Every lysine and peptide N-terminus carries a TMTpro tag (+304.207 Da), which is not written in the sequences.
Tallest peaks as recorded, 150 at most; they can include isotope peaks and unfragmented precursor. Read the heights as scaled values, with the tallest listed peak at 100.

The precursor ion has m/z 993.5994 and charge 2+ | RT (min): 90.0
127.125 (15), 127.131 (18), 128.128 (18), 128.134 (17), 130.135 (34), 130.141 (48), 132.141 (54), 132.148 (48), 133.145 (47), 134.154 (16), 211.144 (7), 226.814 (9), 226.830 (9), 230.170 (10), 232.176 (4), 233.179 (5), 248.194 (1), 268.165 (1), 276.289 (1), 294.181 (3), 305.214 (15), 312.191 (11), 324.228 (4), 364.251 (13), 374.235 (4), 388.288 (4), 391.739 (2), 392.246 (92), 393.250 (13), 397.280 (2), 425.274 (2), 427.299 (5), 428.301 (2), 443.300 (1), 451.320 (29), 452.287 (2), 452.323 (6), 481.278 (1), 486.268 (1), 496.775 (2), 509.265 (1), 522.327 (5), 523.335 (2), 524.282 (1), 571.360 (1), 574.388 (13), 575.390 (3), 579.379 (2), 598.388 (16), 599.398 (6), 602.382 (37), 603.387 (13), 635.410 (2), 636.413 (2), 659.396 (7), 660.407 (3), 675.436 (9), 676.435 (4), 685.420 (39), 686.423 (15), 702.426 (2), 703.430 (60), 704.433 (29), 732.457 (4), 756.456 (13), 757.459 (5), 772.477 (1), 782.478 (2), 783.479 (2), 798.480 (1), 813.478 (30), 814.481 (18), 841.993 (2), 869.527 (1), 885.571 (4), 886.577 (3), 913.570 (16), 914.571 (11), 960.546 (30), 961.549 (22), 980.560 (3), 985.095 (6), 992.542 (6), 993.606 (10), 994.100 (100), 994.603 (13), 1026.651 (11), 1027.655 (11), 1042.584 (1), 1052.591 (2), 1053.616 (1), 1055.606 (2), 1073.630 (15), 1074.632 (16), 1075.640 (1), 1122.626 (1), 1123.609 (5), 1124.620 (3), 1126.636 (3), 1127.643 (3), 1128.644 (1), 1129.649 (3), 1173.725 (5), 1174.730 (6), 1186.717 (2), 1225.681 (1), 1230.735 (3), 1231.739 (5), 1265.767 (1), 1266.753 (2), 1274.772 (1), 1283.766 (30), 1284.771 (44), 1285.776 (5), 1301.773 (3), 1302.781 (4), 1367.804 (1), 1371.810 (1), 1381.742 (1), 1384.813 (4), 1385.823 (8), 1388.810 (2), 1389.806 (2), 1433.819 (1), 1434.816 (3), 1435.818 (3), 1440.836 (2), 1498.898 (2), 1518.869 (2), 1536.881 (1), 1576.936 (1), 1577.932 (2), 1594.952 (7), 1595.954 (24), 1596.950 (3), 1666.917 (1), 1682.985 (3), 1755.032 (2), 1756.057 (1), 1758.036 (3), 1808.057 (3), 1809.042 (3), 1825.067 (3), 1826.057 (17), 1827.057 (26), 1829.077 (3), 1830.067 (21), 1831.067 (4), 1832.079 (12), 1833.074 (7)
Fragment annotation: y1 +K at 451.320, y2 +F at 598.388, y3 +S at 685.420, y4 +A at 756.456, y5 +G at 813.478, y6 +F at 960.546, y7 +I at 1073.630, y8 +I at 1186.717, y9 +P at 1283.766, y10 +T at 1384.813, y12 +PL at 1594.952, b1 +S at 392.246, b3 +PL at 602.382, b4 +T at 703.430, b6 +PI at 913.570, b7 +I at 1026.651, b8 +F at 1173.725, b9 +G at 1230.735, b10 +A at 1301.773, b11 +S at 1388.810, y9-H2O at 1265.767, y12-H2O at 1576.936, y12-NH3 at 1577.932, b5-H2O at 782.478, a1 at 364.251, a3 at 574.388, a4 at 675.436, a6 at 885.571, internal PL at 211.144, internal PLT-H2O at 294.181, internal PLT at 312.191, internal PII at 324.228, internal LTPI at 425.274, internal PLTPI at 522.327, internal PLTPII at 635.410, cleaved tag at 305.214, reporter at 127.125, reporter at 127.131, reporter at 128.128, reporter at 128.134, reporter at 130.135, reporter at 130.141, reporter at 132.141, reporter at 132.148, reporter at 133.145, reporter at 134.154, b1 iso1 at 393.250, y1 iso1 at 452.323, internal PLTPI iso1 at 523.335, a3 iso1 at 575.390, b3 iso1 at 603.387, a4 iso1 at 676.435, y3 iso1 at 686.423, b4 iso1 at 704.433, y4 iso1 at 757.459, b5-H2O iso1 at 783.479, y5 iso1 at 814.481, a6 iso1 at 886.577, b6 iso1 at 914.571, y6 iso1 at 961.549, b7 iso1 at 1027.655, y7 iso1 at 1074.632, y7 iso2 at 1075.640, b8 iso1 at 1174.730, b9 iso1 at 1231.739, y9 iso1 at 1284.771, y9 iso2 at 1285.776, b10 iso1 at 1302.781, b11 iso1 at 1389.806
Likeliest peptide: SPLTPIIFGASFK - 0.99
PTMs: only the fixed ones
Calculated mass: 1985.1847 Da
Bond coverage: 11 of 12
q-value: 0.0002
Observed mass: 1985.184 Da
Residues the ladder does not order: P2-L3

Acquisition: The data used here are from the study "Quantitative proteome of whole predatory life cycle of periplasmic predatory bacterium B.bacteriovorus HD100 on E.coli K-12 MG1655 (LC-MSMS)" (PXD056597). Sample source (organism): Bdellovibrio bacteriovorus HD100. The protein sample was treated with trypsin for digestion. Instrument = Orbitrap Fusion Lumos.